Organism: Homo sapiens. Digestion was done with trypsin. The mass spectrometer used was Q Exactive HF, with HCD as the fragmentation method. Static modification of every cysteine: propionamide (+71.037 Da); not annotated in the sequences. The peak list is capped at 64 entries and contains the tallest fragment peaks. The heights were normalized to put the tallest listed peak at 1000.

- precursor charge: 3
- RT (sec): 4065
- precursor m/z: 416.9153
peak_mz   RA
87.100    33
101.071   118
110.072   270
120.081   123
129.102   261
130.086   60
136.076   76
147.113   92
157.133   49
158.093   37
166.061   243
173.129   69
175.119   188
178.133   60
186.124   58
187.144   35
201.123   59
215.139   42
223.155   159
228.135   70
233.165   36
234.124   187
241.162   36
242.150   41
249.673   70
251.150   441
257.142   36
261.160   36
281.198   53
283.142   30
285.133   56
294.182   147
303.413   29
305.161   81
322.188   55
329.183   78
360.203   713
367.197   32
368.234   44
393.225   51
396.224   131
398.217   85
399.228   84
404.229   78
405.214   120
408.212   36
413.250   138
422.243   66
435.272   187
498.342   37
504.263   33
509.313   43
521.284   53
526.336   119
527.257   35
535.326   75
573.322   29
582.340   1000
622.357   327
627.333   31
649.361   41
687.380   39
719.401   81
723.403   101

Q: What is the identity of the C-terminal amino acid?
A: Lysine, written K.

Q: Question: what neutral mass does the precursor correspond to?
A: 1247.724 Da, the result of (m/z minus 1.00728) times 3.

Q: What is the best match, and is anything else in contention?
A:
* GKLNITSLQFK, probability 0.99

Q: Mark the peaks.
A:
| m/z | ion |
|---|---|
| 101.071 | immonium Q |
| 120.081 | immonium F |
| 129.102 | y1-H2O |
| 130.086 | y1-NH3 |
| 147.113 | y1 |
| 186.124 | b2 |
| 281.198 | b3-H2O |
| 294.182 | y2 |
| 329.183 | internal NIT |
| 396.224 | b4-NH3 |
| 404.229 | y3-H2O |
| 405.214 | y3-NH3 |
| 413.250 | b4 |
| 422.243 | y3 |
| 498.342 | a5 |
| 509.313 | b5-NH3 |
| 526.336 | b5 |
| 535.326 | y4 |
| 622.357 | y5 |
| 723.403 | y6 |

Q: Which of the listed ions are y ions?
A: y1, y2, y3, y4, y5 and y6.

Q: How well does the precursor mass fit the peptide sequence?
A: Calc. m/z 416.9152, error +0.2 ppm.